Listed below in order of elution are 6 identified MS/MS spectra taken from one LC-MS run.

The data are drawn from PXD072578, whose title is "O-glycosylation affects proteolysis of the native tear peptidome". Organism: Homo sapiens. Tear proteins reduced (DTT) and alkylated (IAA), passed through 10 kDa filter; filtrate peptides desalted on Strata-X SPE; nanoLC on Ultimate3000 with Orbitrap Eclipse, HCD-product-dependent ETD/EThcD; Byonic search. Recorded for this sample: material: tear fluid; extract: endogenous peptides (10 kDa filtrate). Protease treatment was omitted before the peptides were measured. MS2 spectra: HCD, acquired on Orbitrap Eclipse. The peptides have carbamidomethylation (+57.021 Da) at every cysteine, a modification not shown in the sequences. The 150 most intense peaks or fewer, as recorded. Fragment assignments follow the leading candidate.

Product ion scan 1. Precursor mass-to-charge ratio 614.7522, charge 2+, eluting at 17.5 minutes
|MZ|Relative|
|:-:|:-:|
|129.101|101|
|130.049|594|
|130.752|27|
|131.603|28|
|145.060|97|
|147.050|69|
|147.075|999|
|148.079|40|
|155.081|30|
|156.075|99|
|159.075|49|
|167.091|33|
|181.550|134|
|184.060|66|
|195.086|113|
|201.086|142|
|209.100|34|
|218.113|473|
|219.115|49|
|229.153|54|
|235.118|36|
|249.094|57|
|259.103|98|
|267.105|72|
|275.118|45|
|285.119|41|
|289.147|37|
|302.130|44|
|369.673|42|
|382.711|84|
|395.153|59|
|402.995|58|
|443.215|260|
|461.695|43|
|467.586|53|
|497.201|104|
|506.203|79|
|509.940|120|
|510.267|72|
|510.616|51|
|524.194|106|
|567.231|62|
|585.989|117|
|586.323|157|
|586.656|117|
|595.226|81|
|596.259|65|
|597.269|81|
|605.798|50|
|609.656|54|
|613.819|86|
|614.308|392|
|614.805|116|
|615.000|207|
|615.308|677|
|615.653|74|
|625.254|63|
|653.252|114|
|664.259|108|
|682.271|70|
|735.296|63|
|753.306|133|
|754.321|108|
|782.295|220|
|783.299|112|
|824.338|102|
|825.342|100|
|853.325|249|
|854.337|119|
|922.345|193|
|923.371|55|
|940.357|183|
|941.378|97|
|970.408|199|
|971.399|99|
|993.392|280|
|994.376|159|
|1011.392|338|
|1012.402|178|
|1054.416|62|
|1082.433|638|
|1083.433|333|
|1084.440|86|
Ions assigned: 147.075 = y1 +Q, 218.113 = y2 +A, 289.147 = y3 +A, 970.408 = y9, 145.060 = b2 +SG, 259.103 = b3 +N, 653.252 = b6 +PCH, 782.295 = b7 +E, 853.325 = b8 +A, 940.357 = b9 +S, 1011.392 = b10 +A, 506.203 = b10++, 1082.433 = b11 +A, 130.049 = y1-NH3, 201.086 = y2-NH3, 922.345 = b9-H2O, 993.392 = b10-H2O, 994.376 = b10-NH3, 497.201 = b10-H2O++, 625.254 = a6, 159.075 = internal AS, 524.194 = internal PCHE, 595.226 = internal PCHEA, 148.079 = y1 13C, 219.115 = y2 13C, 783.299 = b7 13C, 1012.402 = b10 13C, 1083.433 = b11 13C, 1084.440 = b11 13C2
Leading candidate: SGNPCHEASAAQ [0.99]
Modified residues: only the fixed ones | Theoretical neutral mass: 1227.4938 Da | Precursor neutral mass: 1227.490 Da | Residues whose order the peaks leave open: S1-G2, P4-H6

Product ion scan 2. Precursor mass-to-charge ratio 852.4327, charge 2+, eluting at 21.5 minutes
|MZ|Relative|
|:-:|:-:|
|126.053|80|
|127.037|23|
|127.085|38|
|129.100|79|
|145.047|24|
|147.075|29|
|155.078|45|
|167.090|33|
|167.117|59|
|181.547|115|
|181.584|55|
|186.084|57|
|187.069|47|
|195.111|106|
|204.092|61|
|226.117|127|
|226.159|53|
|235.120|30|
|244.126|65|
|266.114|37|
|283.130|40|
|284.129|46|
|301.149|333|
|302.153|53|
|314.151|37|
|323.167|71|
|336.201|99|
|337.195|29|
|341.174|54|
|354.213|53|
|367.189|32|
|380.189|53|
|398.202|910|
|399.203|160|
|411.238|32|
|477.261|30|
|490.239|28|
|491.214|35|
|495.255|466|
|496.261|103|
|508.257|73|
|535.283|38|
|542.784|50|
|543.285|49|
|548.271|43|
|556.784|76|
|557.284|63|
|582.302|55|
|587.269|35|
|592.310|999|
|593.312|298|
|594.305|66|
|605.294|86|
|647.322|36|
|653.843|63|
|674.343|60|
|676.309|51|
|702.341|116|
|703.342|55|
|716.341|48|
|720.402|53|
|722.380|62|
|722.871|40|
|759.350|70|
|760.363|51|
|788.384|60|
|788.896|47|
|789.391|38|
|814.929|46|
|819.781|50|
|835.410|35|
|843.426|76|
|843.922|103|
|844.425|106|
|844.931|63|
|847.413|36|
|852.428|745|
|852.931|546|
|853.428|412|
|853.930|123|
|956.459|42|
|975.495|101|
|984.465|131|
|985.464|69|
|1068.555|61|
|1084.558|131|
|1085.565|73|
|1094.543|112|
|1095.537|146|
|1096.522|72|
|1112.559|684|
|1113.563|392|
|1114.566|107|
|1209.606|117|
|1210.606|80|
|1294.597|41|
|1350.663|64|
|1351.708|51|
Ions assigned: 301.149 = y3 +PQG, 398.202 = y4 +P, 495.255 = y5 +P, 592.310 = y6 +P, 843.426 = y9 +GGH, 647.322 = y13++, 1350.663 = y14 +G, 788.384 = y16++ +PQ, 226.159 = b2 +KP, 354.213 = b3 +Q, 411.238 = b4 +G, 975.495 = b10, 1112.559 = b11 +H, 556.784 = b11++, 1209.606 = b12 +P, 653.843 = b13++ +P, 814.929 = b16++ +PPQ, 187.069 = y2-NH3, 284.129 = y3-NH3, 336.201 = b3-H2O, 1094.543 = b11-H2O, 1095.537 = b11-NH3, 548.271 = b11-NH3++, 843.922 = prec-NH3++, 235.120 = internal HP, 302.153 = y3 13C, 399.203 = y4 13C, 496.261 = y5 13C, 557.284 = b11++ 13C, 593.312 = y6 13C, 844.425 = prec-NH3++ 13C, 844.931 = prec-NH3++ 13C2, 1113.563 = b11 13C, 1114.566 = b11 13C2, 1210.606 = b12 13C
Leading candidate: KPQGPPQQGGHPPPPQG [0.99]
Modified residues: none | Theoretical neutral mass: 1702.8540 Da | Precursor neutral mass: 1702.851 Da | Residues whose order the peaks leave open: P5-Q8, P15-Q16

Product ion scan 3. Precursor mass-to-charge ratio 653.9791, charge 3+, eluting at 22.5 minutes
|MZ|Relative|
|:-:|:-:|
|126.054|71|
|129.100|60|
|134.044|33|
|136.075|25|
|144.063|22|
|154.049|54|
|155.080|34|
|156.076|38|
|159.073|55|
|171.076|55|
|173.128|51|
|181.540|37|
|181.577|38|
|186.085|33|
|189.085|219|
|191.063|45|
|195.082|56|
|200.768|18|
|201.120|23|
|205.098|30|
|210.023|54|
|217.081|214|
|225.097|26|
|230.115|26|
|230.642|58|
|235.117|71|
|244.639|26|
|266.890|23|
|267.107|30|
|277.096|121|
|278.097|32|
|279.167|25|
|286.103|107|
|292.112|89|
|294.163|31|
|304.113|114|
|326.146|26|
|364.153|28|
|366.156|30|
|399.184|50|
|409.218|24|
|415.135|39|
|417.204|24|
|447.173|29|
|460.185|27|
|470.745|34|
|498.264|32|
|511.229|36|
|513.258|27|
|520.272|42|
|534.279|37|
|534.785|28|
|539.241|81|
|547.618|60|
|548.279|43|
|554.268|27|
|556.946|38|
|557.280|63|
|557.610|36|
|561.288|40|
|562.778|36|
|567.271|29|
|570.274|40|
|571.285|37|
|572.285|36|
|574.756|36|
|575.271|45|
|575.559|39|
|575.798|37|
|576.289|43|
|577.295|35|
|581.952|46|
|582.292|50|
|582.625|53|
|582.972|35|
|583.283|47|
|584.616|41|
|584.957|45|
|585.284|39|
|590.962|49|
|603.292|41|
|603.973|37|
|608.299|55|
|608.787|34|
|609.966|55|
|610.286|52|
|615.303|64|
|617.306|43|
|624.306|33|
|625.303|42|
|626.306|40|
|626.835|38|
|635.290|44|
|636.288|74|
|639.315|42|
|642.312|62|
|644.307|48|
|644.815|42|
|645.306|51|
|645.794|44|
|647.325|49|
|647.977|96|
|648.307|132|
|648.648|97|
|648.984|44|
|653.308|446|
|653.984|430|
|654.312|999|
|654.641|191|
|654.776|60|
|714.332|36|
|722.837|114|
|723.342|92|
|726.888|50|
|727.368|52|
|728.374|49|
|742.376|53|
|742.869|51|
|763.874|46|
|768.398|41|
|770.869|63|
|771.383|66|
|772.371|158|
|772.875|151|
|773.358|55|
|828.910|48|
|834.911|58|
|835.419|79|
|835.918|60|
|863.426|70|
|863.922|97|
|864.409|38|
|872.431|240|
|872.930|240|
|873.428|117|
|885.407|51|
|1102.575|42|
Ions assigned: 134.044 = y1 +D, 191.063 = y2 +G, 292.112 = y3 +T, 885.407 = y9, 722.837 = y13++, 772.371 = y14++ +V, 828.910 = y15++ +I, 872.431 = y16++ +S, 581.952 = y16+++, 217.081 = b2 +SE, 304.113 = b3 +S, 417.204 = b4 +I, 617.306 = b11++, 742.376 = b13++ +IH, 770.869 = b14++ +G, 834.911 = b15++ +Q, 645.306 = y12-H2O++, 645.794 = y12-NH3++, 714.332 = y13-NH3++, 763.874 = y14-NH3++, 863.426 = y16-H2O++, 863.922 = y16-NH3++, 286.103 = b3-H2O, 399.184 = b4-H2O, 498.264 = b5-H2O, 608.299 = b11-H2O++, 608.787 = b11-NH3++, 189.085 = a2, 647.977 = prec-H2O+++, 648.307 = prec-NH3+++, 653.984 = prec+++, 186.085 = internal GQ, 230.115 = internal QT, 267.107 = internal HE, 409.218 = internal HGTI, 582.292 = y16+++ 13C, 582.625 = y16+++ 13C2, 723.342 = y13++ 13C, 772.875 = y14++ 13C, 835.419 = b15++ 13C, 835.918 = b15++ 13C2, 872.930 = y16++ 13C, 873.428 = y16++ 13C2
Leading candidate: SESIVHERHGTIHGQTGD [0.99]
Modified residues: none | Theoretical neutral mass: 1958.9195 Da | Precursor neutral mass: 1958.915 Da | Residues whose order the peaks leave open: S1-E2, H6-H9, G10-T11, I12-H13

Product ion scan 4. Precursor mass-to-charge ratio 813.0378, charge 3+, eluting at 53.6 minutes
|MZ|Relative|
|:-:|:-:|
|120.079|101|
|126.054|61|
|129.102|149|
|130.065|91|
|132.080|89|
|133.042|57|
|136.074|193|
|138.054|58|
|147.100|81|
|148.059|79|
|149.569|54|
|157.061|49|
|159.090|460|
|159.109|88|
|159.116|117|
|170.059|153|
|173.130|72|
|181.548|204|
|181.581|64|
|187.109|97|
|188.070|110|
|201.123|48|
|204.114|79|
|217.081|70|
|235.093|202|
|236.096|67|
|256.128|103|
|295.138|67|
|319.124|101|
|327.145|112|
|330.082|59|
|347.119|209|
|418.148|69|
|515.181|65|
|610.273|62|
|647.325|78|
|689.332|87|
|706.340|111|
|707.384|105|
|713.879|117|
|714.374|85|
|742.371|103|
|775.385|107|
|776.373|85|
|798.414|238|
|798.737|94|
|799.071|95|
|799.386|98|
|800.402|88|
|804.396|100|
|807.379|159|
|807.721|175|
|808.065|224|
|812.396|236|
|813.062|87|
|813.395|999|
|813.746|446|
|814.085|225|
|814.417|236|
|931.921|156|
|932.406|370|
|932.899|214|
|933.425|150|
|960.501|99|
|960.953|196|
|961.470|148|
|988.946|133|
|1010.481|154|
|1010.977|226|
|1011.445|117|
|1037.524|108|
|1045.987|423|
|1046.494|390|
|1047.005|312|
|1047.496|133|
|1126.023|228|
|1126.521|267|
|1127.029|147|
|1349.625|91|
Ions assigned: 148.059 = y1 +E, 235.093 = y2 +S, 960.953 = y16++, 1010.481 = y17++ +V, 1045.987 = y18++ +A, 1126.023 = y19++ +C, 347.119 = b2 +WC, 418.148 = b3 +A, 217.081 = y2-H2O, 319.124 = a2, 807.379 = prec-NH3+++, 133.042 = C(cam) immonium, 159.090 = W immonium, 236.096 = y2 13C, 807.721 = prec-NH3+++ 13C, 1010.977 = y17++ 13C, 1046.494 = y18++ 13C, 1047.005 = y18++ 13C2, 1126.521 = y19++ 13C, 1127.029 = y19++ 13C2
Leading candidate: WCAVGEQELRKCNQWSGLSE [0.90]
Modified residues: only the fixed ones | Theoretical neutral mass: 2436.0951 Da | Precursor neutral mass: 2436.092 Da | Residues whose order the peaks leave open: G5-L18

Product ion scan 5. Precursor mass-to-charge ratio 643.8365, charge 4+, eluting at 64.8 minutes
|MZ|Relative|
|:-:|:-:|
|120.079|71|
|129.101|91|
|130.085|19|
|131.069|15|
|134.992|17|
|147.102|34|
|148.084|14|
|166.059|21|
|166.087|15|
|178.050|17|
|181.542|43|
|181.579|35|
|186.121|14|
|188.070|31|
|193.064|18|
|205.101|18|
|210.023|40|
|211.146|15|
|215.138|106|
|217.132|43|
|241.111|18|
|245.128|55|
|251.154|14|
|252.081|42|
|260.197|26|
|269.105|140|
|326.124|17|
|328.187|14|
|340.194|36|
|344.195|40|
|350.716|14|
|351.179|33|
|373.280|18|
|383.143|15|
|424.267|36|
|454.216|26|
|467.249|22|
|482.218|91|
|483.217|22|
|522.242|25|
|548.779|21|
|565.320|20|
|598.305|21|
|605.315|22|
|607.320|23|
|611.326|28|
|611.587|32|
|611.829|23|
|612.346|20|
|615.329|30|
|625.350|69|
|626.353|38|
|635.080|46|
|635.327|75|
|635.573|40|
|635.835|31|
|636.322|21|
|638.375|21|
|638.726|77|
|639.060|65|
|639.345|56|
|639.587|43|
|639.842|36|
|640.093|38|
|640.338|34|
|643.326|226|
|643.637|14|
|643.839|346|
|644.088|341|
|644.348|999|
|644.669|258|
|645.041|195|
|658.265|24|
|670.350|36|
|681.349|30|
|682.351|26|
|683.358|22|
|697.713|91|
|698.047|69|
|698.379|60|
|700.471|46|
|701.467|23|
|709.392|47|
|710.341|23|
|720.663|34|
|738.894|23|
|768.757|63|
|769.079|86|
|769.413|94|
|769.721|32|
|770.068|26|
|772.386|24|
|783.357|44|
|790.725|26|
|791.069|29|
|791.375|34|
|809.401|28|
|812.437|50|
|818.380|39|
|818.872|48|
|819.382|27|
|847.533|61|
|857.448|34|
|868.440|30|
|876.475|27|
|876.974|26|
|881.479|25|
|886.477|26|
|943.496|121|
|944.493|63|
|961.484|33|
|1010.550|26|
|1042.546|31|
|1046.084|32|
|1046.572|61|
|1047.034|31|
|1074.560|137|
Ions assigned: 260.197 = y2 +LK, 373.280 = y3 +L, 700.471 = y6 +AQK, 847.533 = y7 +F, 424.267 = y7++, 738.894 = y13++, 812.437 = y14++ +F, 876.475 = y15++ +Q, 1046.084 = y19++, 697.713 = y19+++, 768.757 = y22+++ +GGV, 269.105 = b2 +MH, 326.124 = b3 +G, 383.143 = b4 +G, 482.218 = b5 +V, 548.779 = b11++, 605.315 = b12++ +I, 809.401 = b23+++, 129.101 = y1-H2O, 130.085 = y1-NH3, 1046.572 = y9-NH3, 241.111 = a2, 639.345 = prec-H2O++++, 639.587 = prec-NH3++++, 643.839 = prec++++, 351.179 = internal HGGV, 120.079 = F immonium, 483.217 = b5 13C, 639.842 = prec-NH3++++ 13C, 640.093 = prec-NH3++++ 13C2, 644.088 = prec++++ 13C, 698.047 = y19+++ 13C, 698.379 = y19+++ 13C2, 876.974 = y15++ 13C
Leading candidate: MHGGVPGGKQFIENGSEFAQKLLK [0.99]
Modified residues: none | Theoretical neutral mass: 2571.3268 Da | Precursor neutral mass: 2571.317 Da | Residues whose order the peaks leave open: M1-H2, P6-K9, E13-E17, A19-K21

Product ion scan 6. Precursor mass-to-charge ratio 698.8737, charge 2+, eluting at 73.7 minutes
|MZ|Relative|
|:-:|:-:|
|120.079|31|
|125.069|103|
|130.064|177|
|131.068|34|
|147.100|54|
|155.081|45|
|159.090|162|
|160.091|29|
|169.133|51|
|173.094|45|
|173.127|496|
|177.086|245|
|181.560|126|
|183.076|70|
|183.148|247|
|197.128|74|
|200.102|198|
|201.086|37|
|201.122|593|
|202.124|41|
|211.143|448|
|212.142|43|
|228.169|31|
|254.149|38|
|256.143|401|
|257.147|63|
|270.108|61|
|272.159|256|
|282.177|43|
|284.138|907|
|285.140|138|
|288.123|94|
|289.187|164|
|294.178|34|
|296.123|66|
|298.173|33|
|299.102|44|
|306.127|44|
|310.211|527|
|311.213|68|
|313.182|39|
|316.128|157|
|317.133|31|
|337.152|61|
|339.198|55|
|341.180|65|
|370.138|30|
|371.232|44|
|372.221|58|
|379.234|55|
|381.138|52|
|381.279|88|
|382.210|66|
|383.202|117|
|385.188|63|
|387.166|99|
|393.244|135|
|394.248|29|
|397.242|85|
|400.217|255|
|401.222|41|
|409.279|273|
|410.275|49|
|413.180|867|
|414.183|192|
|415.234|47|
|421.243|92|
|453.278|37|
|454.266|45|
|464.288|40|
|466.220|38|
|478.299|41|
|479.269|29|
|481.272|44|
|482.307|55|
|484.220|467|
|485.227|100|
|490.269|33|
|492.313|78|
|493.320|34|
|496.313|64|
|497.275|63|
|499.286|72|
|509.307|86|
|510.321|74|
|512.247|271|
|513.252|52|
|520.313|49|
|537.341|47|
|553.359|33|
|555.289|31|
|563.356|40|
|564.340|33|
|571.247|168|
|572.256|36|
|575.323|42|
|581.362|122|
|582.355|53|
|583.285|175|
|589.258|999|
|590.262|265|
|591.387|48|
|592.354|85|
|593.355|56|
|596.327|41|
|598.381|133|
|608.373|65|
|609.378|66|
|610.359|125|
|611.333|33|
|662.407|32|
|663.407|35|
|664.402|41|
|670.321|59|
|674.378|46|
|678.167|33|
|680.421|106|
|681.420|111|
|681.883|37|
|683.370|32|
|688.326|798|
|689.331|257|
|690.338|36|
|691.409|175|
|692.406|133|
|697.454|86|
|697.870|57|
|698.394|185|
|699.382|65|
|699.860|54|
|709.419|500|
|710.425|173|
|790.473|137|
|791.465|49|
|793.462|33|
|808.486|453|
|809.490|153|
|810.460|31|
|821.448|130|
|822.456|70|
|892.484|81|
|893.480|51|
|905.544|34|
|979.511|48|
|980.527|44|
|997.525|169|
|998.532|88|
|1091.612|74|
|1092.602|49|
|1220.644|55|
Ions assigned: 177.086 = y2 +AS, 306.127 = y3 +E, 589.258 = y5 +PW, 688.326 = y6 +V, 997.525 = y9 +PLV, 201.122 = b2 +SL, 272.159 = b3 +A, 400.217 = b4 +Q, 709.419 = b7 +PLV, 808.486 = b8 +V, 905.544 = b9 +P, 1091.612 = b10 +W, 571.247 = y5-H2O, 670.321 = y6-H2O, 979.511 = y9-H2O, 254.149 = b3-H2O, 382.210 = b4-H2O, 691.409 = b7-H2O, 790.473 = b8-H2O, 791.465 = b8-NH3, 173.127 = a2, 372.221 = a4, 681.420 = a7, 169.133 = internal VP-CO, 183.076 = internal EA-H2O, 183.148 = internal PL-CO, 197.128 = internal VP, 200.102 = internal AQ, 201.086 = internal EA, 211.143 = internal PL, 256.143 = internal PW-CO, 284.138 = internal PW, 310.211 = internal PLV, 313.182 = internal LAQ, 316.128 = internal WE, 339.198 = internal QPL, 383.202 = internal VPW, 387.166 = internal WEA, 409.279 = internal PLVV, 413.180 = internal PWE, 512.247 = internal VPWE, 692.406 = internal PLVVPW, 159.090 = W immonium, 202.124 = b2 13C, 257.147 = internal PW-CO 13C, 285.140 = internal PW 13C, 311.213 = internal PLV 13C, 317.133 = internal WE 13C, 401.222 = b4 13C, 414.183 = internal PWE 13C, 513.252 = internal VPWE 13C, 590.262 = y5 13C, 689.331 = y6 13C, 690.338 = y6 13C2, 710.425 = b7 13C, 809.490 = b8 13C, 998.532 = y9 13C
Leading candidate: SLAQPLVVPWEAS [0.99]
Modified residues: none | Theoretical neutral mass: 1395.7398 Da | Precursor neutral mass: 1395.733 Da | Residues whose order the peaks leave open: S1-L2, P5-V7, A12-S13